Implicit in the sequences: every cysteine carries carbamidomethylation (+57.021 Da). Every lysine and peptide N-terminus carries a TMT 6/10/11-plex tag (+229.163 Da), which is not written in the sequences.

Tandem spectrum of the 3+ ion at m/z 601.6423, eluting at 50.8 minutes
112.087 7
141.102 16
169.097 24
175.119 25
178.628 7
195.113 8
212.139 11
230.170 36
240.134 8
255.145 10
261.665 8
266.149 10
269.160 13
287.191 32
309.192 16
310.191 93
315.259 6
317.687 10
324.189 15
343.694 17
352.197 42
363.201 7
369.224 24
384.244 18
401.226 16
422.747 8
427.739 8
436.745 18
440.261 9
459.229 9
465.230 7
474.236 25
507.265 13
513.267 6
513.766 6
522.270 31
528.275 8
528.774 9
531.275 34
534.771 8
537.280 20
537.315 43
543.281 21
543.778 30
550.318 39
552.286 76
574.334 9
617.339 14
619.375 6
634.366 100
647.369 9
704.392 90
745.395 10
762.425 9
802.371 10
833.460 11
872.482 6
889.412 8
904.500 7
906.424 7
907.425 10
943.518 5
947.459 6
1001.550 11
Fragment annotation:
175.119: y1 +R
369.224: y3 +PP
440.261: y4 +A
537.315: y5 +P
269.160: y5++
634.366: y6 +P
317.687: y6++
762.425: y7 +Q
833.460: y8 +A
904.500: y9 +A
1001.550: y10 +P
287.191: b1 +G
384.244: b2 +P
802.371: b6
255.145: y2-NH3
352.197: y3-NH3
617.339: y6-NH3
745.395: y7-NH3
550.318: b4-H3PO4
647.369: b5-H3PO4
704.392: b6-H3PO4
872.482: b8-H3PO4
943.518: b9-H3PO4
141.102: int PA-CO
169.097: int PA
195.113: int PP
240.134: int PAA
266.149: int PPA
363.201: int PPAP
522.270: int PGPAAQ
112.087: Imm-R-NH3
230.170: cleaved tag
Peptide matches:
1) GPPS(+79.97)PGPAAQPPAPPR - 99%
Mods: phosphorylation on S4 | Share of listed intensity explained: 56% | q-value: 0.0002

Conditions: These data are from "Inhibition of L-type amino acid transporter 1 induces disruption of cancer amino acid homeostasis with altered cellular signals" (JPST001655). Taxon: Homo sapiens. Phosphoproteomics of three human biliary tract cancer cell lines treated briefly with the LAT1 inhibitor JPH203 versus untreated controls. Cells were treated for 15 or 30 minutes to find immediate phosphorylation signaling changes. Experimental condition: material: biliary tract cancer cells; strain: KKU-100; time: 15 min; extract: Fe(III)-IMAC phosphopeptide enrichment. The peptides come from proteins digested with trypsin. Mass spectrometer: Q Exactive.